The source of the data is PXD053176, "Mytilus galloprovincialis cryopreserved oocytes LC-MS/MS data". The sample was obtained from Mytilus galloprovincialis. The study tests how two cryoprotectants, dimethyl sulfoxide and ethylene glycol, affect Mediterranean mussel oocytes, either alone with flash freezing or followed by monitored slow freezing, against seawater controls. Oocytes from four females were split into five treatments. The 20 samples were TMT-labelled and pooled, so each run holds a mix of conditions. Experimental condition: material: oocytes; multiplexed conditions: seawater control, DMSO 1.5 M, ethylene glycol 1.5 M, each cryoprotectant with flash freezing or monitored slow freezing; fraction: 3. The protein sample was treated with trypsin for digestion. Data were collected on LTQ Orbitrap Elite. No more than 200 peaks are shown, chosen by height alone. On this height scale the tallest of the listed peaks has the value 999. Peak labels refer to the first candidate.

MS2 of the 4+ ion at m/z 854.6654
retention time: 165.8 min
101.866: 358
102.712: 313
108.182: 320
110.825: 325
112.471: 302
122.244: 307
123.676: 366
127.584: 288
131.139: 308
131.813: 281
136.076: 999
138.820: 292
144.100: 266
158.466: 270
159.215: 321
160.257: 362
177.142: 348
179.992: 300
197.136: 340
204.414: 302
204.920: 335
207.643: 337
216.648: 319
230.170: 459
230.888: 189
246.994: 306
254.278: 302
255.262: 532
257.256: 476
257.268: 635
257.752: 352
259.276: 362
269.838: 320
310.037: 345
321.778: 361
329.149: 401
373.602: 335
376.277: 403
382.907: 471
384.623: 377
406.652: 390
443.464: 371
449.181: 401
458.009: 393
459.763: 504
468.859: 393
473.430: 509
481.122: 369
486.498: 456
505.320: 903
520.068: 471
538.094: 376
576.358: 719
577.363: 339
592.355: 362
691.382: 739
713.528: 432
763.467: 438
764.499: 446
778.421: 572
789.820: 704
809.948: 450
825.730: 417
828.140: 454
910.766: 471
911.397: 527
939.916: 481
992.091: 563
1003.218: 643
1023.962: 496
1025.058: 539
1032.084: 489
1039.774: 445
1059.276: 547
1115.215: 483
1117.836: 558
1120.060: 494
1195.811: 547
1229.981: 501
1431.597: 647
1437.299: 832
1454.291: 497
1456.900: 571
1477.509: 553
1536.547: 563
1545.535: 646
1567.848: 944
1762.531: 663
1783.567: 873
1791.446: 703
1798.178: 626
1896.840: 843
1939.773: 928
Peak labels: 376.28 y1, 505.32 y2, 576.36 y3, 691.38 y4, 778.42 y5, 1431.60 b10, 911.40 b13^2+, 136.08 imm. Y, 230.17 intact tag, 131.14 reporter, 577.36 y3 13C
ID: [TMT6plex]-RDDDEEANEQFQDLGAAYEVLSDAEK[TMT6plex] (0.90)
Mass error: +6.4 ppm
Protein: DnaJ homolog subfamily B member 11 (MGAL_10B002755, A0A8B6DP55)